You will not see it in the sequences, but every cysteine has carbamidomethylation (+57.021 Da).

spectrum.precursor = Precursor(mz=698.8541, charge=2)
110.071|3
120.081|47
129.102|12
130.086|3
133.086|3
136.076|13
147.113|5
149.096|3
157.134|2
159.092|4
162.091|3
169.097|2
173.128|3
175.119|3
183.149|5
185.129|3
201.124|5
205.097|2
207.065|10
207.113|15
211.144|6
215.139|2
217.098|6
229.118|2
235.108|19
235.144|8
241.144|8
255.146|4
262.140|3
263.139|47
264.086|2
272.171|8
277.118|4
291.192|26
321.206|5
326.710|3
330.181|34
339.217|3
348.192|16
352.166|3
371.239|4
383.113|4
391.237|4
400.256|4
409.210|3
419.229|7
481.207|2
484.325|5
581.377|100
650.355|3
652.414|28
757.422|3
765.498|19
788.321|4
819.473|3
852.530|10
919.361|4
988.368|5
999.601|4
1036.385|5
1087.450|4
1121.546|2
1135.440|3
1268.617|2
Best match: KFDNELGALFDK (prob. 90%)
Chemical formula: C64H97N15O20
Cleavages seen: 6 of 11
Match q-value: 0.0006
Precursor neutral mass: 1395.694 Da
Matched peaks: [(120.081, "immonium F"), (129.102, "y1-H2O"), (130.086, "y1-NH3"), (147.113, "y1"), (262.140, "y2"), (409.210, "y3"), (650.355, "y6"), (1121.546, "y10"), (1268.617, "y11")]

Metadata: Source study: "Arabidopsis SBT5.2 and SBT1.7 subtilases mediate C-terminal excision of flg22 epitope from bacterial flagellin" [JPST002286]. Sample conditions: organism: Arabidopsis thaliana; strain: Columbia; material: leaf apoplastic fluid; genotype: wild type; extract: Lys-C/trypsin digest. enzyme=trypsin. Acquired on Q Exactive with HCD.